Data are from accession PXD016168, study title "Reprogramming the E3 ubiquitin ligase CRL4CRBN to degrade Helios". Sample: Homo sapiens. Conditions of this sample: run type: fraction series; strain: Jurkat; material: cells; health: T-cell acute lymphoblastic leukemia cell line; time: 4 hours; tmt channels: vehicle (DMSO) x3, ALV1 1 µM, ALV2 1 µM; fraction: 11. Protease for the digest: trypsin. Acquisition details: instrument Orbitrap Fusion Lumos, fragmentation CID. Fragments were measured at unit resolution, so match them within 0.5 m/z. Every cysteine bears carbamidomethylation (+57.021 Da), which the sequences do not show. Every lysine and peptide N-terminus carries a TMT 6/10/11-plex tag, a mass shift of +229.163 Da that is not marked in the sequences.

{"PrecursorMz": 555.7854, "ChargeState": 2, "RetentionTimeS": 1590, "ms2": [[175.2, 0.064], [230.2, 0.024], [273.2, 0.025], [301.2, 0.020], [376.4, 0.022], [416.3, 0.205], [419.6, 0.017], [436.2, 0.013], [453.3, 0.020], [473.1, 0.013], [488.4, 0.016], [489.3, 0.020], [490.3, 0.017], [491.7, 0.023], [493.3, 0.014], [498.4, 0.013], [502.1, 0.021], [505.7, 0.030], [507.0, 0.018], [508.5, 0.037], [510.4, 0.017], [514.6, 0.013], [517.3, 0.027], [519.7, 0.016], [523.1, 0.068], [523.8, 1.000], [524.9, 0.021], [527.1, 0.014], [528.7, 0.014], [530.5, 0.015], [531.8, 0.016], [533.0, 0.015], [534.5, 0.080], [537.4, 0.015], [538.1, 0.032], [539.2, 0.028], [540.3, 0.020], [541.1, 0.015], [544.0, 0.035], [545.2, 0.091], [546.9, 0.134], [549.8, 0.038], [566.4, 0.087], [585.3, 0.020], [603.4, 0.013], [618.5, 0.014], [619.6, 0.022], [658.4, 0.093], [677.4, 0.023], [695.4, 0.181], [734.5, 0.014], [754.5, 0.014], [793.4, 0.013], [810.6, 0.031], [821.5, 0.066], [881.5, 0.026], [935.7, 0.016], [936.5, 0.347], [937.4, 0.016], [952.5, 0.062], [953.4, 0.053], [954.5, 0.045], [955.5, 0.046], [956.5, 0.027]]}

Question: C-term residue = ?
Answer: The residue is arginine (R).

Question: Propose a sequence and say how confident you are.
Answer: ADELYDR
Confidence: 99%
Other contenders: n/a

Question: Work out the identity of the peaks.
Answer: b6 (936.5) | b2 (416.3) | y5 (695.4) | precursor-18^2 (546.9) | b4 (658.4) | b3 (545.2) | y4 (566.4) | b5 (821.5) | y1 (175.2) | y6 (810.6) | a3 (517.3) | y5-18 (677.4) | b6 13C (937.4)

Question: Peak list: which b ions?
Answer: b2, b3, b4, b5 and b6.

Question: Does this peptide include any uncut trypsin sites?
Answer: Missed cleavages: none.

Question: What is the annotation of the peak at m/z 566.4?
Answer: m/z 566.4 corresponds to y4, i.e. the last 4 residues (LYDR), charge 1+.

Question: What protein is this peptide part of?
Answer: Puratrophin-1 (PLEKHG4, Q58EX7), residues 424 to 430.